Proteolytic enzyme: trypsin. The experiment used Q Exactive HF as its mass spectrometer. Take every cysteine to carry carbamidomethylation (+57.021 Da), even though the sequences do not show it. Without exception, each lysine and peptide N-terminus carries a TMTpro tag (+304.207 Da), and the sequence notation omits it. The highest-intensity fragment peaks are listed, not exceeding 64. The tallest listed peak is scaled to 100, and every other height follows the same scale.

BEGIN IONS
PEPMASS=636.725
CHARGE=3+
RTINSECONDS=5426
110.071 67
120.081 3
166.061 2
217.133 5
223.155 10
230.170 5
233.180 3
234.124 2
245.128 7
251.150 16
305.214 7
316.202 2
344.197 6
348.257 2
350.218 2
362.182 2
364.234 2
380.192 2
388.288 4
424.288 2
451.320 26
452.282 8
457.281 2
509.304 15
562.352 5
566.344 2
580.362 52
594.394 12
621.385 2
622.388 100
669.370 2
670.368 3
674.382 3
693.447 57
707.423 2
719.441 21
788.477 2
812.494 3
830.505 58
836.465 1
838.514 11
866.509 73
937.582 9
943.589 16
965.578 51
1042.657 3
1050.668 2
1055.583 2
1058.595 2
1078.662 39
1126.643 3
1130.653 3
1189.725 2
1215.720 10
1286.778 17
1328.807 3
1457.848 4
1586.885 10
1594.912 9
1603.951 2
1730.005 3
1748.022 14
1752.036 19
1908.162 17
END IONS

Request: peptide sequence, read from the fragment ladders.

Neutral precursor mass: 1907.153 Da, from m/z 636.725 at charge 3+.

Starting from water plus a proton (19.018), the y series reads from the C-terminus:
y1 451.320: +432.302 = K(+304.21)
y2 580.362: +129.042 = E
y3 693.447: +113.085 = L/I
y4 830.505: +137.058 = H
y5 943.589: +113.084 = L/I
y6 1042.657: +99.068 = V
y7 1189.725: +147.068 = F
y8 1286.778: +97.053 = P
Last y ion to whole peptide (MH+): 621.38 = an unread stretch

Here is the b series, read from the N-terminus and starting from a proton (1.007):
b1 452.282: +451.275 = F with the terminal +304.21
b2 509.304: +57.022 = G
b3 622.388: +113.084 = L/I
b4 719.441: +97.053 = P
b5 866.509: +147.068 = F
b6 965.578: +99.069 = V
b7 1078.662: +113.084 = L/I
b8 1215.720: +137.058 = H
b9 1328.807: +113.087 = L/I
b10 1457.848: +129.041 = E
Interval from the last b ion to the full peptide (MH+ less H2O): 432.30 = K(+304.21)

Calculated mass 1907.153 Da; matched peptide FGLPFVLHLEK. The masses do not tell L from I, so that choice is not read from the ladders.

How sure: 99%
Fragment matches: b3 622.388, b5 866.509, immonium H 110.071, y4 830.505, y3 693.447, y2 580.362, b6 965.578, b7 1078.662, y1 451.320, b4 719.441, y8 1286.778, precursor 1908.162, y5 943.589, int. LH 251.150, b2 509.304, a3 594.394, a5 838.514, b8 1215.720, int. LH-CO 223.155, a6 937.582, b1 452.282, int. PF 245.128, cleaved tag 305.214, int. PFV 344.197, y2-H2O 562.352, int. PF-CO 217.133, b10 1457.848, b9 1328.807, y4-H2O 812.494, y6 1042.657, immonium F 120.081, int. PFVLHL 707.423, int. LHL 364.234, int. HLE-H2O 362.182, a7 1050.668, a1 424.288, int. LPFV 457.281, y7 1189.725, int. VLH 350.218, int. HLE 380.192